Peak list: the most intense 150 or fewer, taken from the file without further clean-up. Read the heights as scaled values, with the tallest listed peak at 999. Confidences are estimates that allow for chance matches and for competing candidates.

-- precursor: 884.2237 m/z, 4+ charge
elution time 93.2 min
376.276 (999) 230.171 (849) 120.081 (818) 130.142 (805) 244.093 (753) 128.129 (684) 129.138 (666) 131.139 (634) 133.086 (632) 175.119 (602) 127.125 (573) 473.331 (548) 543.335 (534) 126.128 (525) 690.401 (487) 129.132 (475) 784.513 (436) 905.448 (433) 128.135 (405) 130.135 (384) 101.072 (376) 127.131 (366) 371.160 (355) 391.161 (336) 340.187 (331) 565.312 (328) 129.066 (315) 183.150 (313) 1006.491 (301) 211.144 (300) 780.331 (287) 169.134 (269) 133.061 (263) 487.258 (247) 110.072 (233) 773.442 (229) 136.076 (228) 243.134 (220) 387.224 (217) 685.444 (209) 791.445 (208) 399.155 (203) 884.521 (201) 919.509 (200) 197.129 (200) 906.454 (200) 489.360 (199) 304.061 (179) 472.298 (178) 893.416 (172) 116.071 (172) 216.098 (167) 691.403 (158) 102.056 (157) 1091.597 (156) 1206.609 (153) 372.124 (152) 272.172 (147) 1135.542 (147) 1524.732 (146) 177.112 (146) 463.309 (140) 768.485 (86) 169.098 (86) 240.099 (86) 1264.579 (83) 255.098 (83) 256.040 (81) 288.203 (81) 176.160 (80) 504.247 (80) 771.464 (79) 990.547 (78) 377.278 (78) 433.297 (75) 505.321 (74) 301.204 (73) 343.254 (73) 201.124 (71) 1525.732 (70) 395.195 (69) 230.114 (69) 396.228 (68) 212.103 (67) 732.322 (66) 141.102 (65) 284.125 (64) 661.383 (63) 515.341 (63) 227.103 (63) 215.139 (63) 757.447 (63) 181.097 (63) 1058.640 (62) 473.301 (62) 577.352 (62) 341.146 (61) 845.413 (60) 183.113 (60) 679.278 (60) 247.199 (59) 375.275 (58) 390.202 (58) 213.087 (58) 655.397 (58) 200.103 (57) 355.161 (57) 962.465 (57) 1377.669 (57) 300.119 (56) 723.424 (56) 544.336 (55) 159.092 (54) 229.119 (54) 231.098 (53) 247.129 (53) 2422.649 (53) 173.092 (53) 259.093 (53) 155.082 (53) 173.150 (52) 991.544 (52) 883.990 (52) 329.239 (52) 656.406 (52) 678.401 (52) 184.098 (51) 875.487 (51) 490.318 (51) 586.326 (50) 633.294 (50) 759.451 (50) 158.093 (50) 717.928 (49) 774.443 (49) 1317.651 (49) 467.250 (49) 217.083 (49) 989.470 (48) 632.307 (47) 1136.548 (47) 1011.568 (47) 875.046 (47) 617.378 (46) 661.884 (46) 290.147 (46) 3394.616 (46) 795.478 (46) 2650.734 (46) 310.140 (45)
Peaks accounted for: 101.072 [Q immonium] | 102.056 [E immonium] | 120.081 [F immonium] | 126.128 [reporter] | 127.125 [reporter] | 127.131 [reporter] | 128.129 [reporter] | 128.135 [reporter] | 129.132 [reporter] | 129.138 [reporter] | 130.135 [reporter] | 130.142 [reporter] | 131.139 [reporter] | 136.076 [Y immonium] | 158.093 [y1-NH3] | 175.119 [y1] | 230.171 [tag ion] | 288.203 [y2] | 340.187 [internal PLE] | 341.146 [internal PQD] | 343.254 [b1] | 390.202 [internal LEF] | 472.298 [b2] | 473.301 [b2 isotope] | 487.258 [internal PLEF] | 504.247 [internal EFVQ] | 515.341 [a3] | 543.335 [b3] | 544.336 [b3 isotope] | 565.312 [y4] | 586.326 [internal PLEFV] | 690.401 [b4] | 691.403 [b4 isotope] | 773.442 [b5-H2O] | 774.443 [b5-H2O isotope] | 791.445 [b5] | 905.448 [y7] | 906.454 [y7 isotope] | 919.509 [b6] | 989.470 [y8-NH3] | 990.547 [b7] | 991.544 [b7 isotope] | 1006.491 [y8] | 1091.597 [b8] | 1206.609 [y10] | 1317.651 [y11-NH3]
Assignment: [TMT6plex]-LEAFTQATPVPLEFVQQAQSLTPQDYNLR
Posterior probability: 99%
PTMs: a TMT 6/10/11-plex tag on the N-terminus | Intensity explained: 50% | Neutral mass: 3532.866 Da

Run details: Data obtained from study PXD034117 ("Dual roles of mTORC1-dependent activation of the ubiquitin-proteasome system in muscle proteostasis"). The sample was prepared from Mus musculus. Recorded for this sample: material: skeletal muscle. The sample was digested using trypsin. MS/MS acquired on Q Exactive HF.